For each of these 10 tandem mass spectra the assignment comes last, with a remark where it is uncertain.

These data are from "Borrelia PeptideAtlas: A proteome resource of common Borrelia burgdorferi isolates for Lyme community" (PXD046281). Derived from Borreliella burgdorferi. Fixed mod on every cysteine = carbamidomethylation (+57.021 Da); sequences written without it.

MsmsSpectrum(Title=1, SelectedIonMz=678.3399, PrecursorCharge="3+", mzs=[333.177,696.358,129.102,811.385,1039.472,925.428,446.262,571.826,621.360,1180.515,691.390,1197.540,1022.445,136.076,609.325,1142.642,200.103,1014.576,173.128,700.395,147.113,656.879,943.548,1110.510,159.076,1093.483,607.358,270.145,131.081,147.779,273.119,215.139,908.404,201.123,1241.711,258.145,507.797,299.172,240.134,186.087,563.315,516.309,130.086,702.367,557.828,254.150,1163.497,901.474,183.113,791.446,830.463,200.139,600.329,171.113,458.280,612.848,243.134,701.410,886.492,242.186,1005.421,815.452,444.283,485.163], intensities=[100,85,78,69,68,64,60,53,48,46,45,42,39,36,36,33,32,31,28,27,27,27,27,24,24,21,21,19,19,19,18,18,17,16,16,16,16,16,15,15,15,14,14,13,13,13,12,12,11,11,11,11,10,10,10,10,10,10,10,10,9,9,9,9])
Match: [Acetyl]-E[Glu->pyro-Glu]IAQVASISANNDSYIGEK
Certainty: fairly confident, 90%
Intensity explained: 61%
Neutral mass: 2031.998 Da
Residues the ladder does not order: E1-I8, G17-E18
Fragment matches: 147.113 = y1; 333.177 = y3; 446.262 = y4; 609.325 = y5; 696.358 = y6; 811.385 = y7; 925.428 = y8; 1039.472 = y9; 1110.510 = y10; 1197.540 = y11; 129.102 = y1-18; 130.086 = y1-17; 258.145 = y2-18; 908.404 = y8-17; 1022.445 = y9-17; 1093.483 = y10-17; 1180.515 = y11-17; 131.081 = int(AS-28); 159.076 = int(AS); 171.113 = int(VA); 173.128 = int(SI-28); 183.113 = int(SI-18); 186.087 = int(AN); 200.103 = int(AQ); 201.123 = int(SI); 273.119 = int(SAN); 299.172 = int(AQV); 136.076 = imm. Y

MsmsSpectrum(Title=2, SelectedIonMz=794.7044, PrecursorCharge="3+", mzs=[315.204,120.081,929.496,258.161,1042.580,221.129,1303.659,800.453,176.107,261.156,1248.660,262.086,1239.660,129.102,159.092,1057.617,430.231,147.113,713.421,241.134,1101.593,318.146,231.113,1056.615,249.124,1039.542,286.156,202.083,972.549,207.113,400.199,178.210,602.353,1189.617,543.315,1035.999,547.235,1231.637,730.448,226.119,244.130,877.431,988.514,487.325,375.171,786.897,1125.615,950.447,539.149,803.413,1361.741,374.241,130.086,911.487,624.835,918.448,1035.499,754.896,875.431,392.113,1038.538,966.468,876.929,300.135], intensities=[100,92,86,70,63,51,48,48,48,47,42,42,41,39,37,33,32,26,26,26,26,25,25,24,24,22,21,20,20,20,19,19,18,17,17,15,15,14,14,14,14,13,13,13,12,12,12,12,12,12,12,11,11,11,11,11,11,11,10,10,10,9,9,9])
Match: FTSFM[Oxidation]M[Oxidation]DEIFENQKDLINK
Certainty: confident, 99%
Intensity explained: 39%
Neutral mass: 2381.091 Da
Residues the ladder does not order: F1-T2, S3-F4, D7-E8, N12-Q13
Fragment matches: 147.113 = y1; 261.156 = y2; 374.241 = y3; 487.325 = y4; 602.353 = y5; 730.448 = y6; 972.549 = y8; 1101.593 = y9; 1248.660 = y10; 624.835 = y10(2+); 1361.741 = y11; 803.413 = y13(2+); 876.929 = y14(2+); 950.447 = y15(2+); 249.124 = b2; 129.102 = y1-18; 130.086 = y1-17; 244.130 = y2-17; 713.421 = y6-17; 1231.637 = y10-17; 918.448 = y15-64(2+); 231.113 = b2-18; 318.146 = b3-18; 221.129 = a2; 392.113 = int(M[Oxidation]DE); 539.149 = int(M[Oxidation]M[Oxidation]DE); 120.081 = imm. F; 877.431 = y14(2+) isotope

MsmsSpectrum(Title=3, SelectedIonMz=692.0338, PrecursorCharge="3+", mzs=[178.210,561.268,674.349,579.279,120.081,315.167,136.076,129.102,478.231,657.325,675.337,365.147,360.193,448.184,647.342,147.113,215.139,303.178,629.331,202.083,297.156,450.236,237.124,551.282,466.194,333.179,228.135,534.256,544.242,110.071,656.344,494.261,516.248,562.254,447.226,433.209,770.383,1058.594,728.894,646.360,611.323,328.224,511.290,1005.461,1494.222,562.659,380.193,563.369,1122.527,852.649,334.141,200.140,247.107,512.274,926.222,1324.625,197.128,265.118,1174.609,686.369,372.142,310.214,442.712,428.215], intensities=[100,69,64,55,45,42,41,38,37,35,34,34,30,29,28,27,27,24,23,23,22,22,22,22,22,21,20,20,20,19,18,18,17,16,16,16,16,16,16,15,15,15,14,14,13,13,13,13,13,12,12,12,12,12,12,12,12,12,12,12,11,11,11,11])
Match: no peptide assigned
Neutral mass: 2073.080 Da

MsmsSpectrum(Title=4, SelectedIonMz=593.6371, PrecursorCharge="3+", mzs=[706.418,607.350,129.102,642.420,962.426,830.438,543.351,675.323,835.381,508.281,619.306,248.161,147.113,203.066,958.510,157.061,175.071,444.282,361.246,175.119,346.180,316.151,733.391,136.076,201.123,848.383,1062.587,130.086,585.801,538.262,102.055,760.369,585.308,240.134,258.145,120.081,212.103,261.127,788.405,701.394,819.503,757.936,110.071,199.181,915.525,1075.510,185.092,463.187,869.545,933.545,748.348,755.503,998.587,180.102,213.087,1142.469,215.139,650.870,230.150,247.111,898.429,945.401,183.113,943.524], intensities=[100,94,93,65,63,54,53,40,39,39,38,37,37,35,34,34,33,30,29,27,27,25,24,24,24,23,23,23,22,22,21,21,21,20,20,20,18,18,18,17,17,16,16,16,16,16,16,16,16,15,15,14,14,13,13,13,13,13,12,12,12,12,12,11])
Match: no peptide assigned
Neutral mass: 1777.889 Da

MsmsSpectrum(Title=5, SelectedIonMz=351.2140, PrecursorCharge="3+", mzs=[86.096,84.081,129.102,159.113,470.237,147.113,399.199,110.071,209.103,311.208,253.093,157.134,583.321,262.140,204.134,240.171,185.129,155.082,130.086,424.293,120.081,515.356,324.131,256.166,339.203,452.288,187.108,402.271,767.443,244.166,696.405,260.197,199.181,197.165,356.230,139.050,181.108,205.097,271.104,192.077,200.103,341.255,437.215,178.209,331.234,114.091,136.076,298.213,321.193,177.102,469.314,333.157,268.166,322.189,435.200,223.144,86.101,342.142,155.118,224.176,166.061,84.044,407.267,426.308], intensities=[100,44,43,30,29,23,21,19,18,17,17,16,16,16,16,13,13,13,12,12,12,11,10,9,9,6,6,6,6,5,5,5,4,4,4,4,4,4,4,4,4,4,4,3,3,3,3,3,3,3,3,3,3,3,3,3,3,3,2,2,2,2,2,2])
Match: not identified
Neutral mass: 1050.620 Da

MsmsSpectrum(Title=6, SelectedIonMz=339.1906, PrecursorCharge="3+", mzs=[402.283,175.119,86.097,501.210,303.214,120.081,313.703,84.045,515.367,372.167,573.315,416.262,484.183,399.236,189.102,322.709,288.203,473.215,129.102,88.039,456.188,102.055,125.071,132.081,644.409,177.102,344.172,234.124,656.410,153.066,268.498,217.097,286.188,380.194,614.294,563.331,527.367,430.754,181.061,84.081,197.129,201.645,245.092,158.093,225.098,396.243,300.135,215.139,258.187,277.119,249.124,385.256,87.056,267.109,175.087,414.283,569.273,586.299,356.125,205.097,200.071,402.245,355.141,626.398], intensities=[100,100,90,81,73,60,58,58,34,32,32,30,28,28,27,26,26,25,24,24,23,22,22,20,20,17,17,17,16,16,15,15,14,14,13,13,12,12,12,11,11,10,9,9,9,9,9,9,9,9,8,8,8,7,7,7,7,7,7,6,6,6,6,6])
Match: no reliable match
Neutral mass: 1014.550 Da

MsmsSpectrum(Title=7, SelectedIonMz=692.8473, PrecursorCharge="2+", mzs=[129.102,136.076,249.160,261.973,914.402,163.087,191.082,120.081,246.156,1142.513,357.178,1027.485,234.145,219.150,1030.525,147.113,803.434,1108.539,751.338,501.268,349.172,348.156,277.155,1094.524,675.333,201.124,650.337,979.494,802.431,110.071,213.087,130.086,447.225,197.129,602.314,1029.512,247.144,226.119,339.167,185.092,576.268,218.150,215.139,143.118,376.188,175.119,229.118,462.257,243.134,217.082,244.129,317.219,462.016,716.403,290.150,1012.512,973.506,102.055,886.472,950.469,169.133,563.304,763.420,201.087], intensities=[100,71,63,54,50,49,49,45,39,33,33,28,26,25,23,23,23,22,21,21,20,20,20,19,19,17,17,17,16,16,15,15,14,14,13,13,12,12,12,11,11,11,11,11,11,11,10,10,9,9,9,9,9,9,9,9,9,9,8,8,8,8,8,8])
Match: YLESEISTIN[Deamidated]SK
Certainty: confident, 99%
Intensity explained: 33%
Neutral mass: 1383.680 Da
Residues the ladder does not order: Y1-L2, S4-E5
Fragment matches: 147.113 = y1; 234.145 = y2; 349.172 = y3; 462.257 = y4; 563.304 = y5; 650.337 = y6; 763.420 = y7; 979.494 = y9; 1108.539 = y10; 277.155 = b2; 129.102 = y1-18; 130.086 = y1-17; 602.314 = y11-18(2+); 249.160 = a2; 102.055 = imm. E; 136.076 = imm. Y

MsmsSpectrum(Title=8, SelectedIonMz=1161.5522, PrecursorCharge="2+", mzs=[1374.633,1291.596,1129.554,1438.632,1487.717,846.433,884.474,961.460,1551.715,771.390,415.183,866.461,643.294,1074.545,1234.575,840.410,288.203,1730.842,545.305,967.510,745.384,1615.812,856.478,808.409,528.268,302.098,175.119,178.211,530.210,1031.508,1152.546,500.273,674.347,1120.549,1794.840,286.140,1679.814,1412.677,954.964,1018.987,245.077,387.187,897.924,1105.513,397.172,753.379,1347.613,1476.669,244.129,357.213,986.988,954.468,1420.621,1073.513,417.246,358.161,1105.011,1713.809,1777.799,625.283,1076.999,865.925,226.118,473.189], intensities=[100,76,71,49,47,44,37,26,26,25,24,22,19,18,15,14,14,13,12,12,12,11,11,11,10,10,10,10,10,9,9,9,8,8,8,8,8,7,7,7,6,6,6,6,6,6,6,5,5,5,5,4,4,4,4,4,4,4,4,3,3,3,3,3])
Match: IGDELDKIM[Oxidation]GCIDTAEQEIR
Certainty: confident, 99%
Intensity explained: 95%
Neutral mass: 2321.090 Da
Residues the ladder does not order: G2-D3
Fragment matches: 175.119 = y1; 288.203 = y2; 417.246 = y3; 545.305 = y4; 674.347 = y5; 745.384 = y6; 846.433 = y7; 961.460 = y8; 1074.545 = y9; 1234.575 = y10; 1291.596 = y11; 1438.632 = y12; 1551.715 = y13; 1679.814 = y14; 840.410 = y14(2+); 1794.840 = y15; 897.924 = y15(2+); 954.468 = y16(2+); 1018.987 = y17(2+); 1105.011 = y19(2+); 286.140 = b3; 415.183 = b4; 528.268 = b5; 643.294 = b6; 771.390 = b7; 884.474 = b8; 1031.508 = b9; 1476.669 = b13; 1777.799 = b16; 1374.633 = y12-64; 1420.621 = y12-18; 1487.717 = y13-64; 1615.812 = y14-64; 808.409 = y14-64(2+); 1730.842 = y15-64; 865.925 = y15-64(2+); 986.988 = y17-64(2+); 397.172 = b4-18; 625.283 = b6-18; 753.379 = b7-18; 866.461 = b8-18; 967.510 = b9-64; 1412.677 = b13-64; 1713.809 = b16-64; 387.187 = a4; 500.273 = a5; 856.478 = a8; 1129.554 = precursor-64(2+); 1152.546 = precursor-18(2+); 244.129 = int(DK); 245.077 = int(DE); 302.098 = int(GDE); 357.213 = int(LDK); 358.161 = int(DEL); 473.189 = int(DELD); 954.964 = y16(2+) isotope; 1105.513 = y19(2+) isotope

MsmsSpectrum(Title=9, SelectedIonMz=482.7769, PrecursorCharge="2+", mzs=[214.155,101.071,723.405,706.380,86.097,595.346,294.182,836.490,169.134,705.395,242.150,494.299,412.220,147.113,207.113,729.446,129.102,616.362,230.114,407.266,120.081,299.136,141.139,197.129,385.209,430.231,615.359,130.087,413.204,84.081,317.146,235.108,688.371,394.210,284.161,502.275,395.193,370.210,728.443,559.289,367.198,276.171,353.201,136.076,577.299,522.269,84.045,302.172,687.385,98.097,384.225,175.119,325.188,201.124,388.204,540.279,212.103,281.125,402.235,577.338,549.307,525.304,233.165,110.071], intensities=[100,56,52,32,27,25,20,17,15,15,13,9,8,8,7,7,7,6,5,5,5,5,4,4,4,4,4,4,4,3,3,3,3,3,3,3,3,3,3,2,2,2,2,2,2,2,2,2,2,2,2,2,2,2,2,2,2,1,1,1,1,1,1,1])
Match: [Acetyl]-IVNTSLFK picked at isotope +1
Certainty: tentative, 50%
Other candidates: [Acetyl]-IVN[Deamidated]TSLFK (tentative, 40%)
Neutral mass: 963.539 Da (M+1 peak)
Fragment matches (first sequence): 147.113 = y1; 294.182 = y2; 407.266 = y3; 494.299 = y4; 595.346 = y5; 129.102 = y1-18; 130.087 = y1-17; 276.171 = y2-18; 577.338 = y5-18; 84.081 = imm. K-17; 86.097 = imm. L/I; 120.081 = imm. F

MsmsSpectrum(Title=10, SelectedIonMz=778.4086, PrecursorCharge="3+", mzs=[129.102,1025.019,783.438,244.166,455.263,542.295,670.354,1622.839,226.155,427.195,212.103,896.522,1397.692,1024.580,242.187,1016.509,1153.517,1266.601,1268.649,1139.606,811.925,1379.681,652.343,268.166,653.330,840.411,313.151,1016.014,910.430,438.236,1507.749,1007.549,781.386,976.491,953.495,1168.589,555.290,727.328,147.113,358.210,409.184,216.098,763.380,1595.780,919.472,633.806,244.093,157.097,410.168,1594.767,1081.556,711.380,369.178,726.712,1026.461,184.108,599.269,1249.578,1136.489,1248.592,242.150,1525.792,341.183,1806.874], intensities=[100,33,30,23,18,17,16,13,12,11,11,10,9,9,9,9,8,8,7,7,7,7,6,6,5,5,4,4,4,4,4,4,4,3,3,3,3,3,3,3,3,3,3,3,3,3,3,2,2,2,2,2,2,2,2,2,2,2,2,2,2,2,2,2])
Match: [Acetyl]-IKPNTNPKEEDQIIQSPNPK picked at isotope +1
Certainty: fairly confident, 85%
Other candidates: something unlisted (doubtful, 15%)
Intensity explained: 81%
Neutral mass: 2332.204 Da (M+1 peak)
Residues the ladder does not order: I1-K2, T5-N6
Fragment matches: 147.113 = y1; 244.166 = y2; 358.210 = y3; 455.263 = y4; 542.295 = y5; 670.354 = y6; 783.438 = y7; 896.522 = y8; 1024.580 = y9; 1139.606 = y10; 1268.649 = y11; 1397.692 = y12; 1525.792 = y13; 1622.839 = y14; 811.925 = y14(2+); 919.472 = y16(2+); 976.491 = y17(2+); 1025.019 = y18(2+); 129.102 = y1-18; 226.155 = y2-18; 341.183 = y3-17; 438.236 = y4-17; 652.343 = y6-18; 653.330 = y6-17; 1007.549 = y9-17; 1379.681 = y12-18; 1016.014 = y18-18(2+); 1016.509 = y18-17(2+); 184.108 = int(PN-28); 212.103 = int(PN); 216.098 = int(NT); 242.150 = int(QI); 244.093 = int(DQ); 313.151 = int(PNT); 427.195 = int(PNTN); 599.269 = int(PKEED); 727.328 = int(PKEEDQ)